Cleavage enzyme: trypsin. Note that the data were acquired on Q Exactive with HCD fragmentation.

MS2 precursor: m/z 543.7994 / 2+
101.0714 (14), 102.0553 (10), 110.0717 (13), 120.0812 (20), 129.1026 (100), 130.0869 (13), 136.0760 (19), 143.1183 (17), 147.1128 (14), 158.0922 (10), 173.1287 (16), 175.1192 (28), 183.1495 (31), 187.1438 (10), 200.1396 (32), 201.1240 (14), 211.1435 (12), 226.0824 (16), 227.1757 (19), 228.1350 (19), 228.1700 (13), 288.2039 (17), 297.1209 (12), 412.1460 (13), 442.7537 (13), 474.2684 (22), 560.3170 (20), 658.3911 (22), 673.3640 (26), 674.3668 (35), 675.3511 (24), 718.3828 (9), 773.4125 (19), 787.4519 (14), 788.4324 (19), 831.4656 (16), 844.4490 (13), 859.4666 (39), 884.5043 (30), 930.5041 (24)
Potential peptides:
- (cam)-VAALDLQSGR | 0.85
Modifications: carbamidomethylation on the N-terminus
Theoretical neutral mass: 1085.5829 Da
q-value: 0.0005
Observed mass: 1085.584 Da
Residues whose order the peaks leave open: L6-G9
Annotation:
175.1192 y1
560.3170 y5
675.3511 y6
788.4324 y7
859.4666 y8
930.5041 y9
228.1350 b2
158.0922 y1-17
129.1026 a1
200.1396 a2
101.0714 Imm-Q